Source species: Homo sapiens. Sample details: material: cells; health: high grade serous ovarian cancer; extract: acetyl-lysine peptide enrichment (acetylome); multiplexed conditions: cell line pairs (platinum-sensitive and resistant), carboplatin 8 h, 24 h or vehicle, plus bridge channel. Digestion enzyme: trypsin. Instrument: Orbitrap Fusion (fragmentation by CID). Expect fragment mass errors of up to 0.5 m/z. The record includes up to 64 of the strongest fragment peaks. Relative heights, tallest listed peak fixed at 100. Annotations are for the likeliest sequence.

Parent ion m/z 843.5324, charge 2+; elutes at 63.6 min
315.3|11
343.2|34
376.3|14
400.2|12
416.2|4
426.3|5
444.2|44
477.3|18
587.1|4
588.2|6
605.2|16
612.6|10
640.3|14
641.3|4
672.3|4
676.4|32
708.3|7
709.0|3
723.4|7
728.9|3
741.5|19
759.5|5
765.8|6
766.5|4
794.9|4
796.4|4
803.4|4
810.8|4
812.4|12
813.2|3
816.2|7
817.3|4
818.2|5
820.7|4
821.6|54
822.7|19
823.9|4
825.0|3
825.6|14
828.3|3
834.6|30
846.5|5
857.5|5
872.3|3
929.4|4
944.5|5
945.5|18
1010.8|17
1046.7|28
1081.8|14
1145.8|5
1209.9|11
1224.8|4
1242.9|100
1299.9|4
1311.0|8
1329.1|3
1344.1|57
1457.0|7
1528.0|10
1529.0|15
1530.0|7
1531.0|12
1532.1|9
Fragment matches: 376.3 [y1 +K(+229.16)]; 477.3 [y2 +T]; 605.2 [y3 +Q]; 676.4 [y4 +A]; 846.5 [y5 +K(+42.01)]; 945.5 [y6 +V]; 1046.7 [y7 +T]; 1145.8 [y8 +V]; 1242.9 [y9 +P]; 1344.1 [y10 +T]; 343.2 [b1 +(+229.16)-I]; 444.2 [b2 +T]; 640.3 [b4 +PV]; 741.5 [b5 +T]; 1010.8 [b7 +VK(+42.01)]; 1081.8 [b8 +A]; 1209.9 [b9 +Q]; 1311.0 [b10 +T]; 1224.8 [y9-H2O]; 426.3 [b2-H2O]; 723.4 [b5-H2O]; 315.3 [a1]; 416.2 [a2]; 834.6 [p-H2O²⁺]; 641.3 [b4+i]
Putative peptide: (+229.16)-ITPVTVK(+42.01)AQTK(+229.16) (firm, 99%)
Modified residues: a TMT 6/10/11-plex tag on the N-terminus, acetylation on K7 and a TMT 6/10/11-plex tag on K11
Matched intensity: 64%
Cleavages seen: 10 of 10
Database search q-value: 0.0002
From protein: Nucleolar and coiled-body phosphoprotein 1 (NOLC1, Q14978)
Taxon: Homo sapiens
Neutral mass: 1685.050 Da
Order taken from the database: none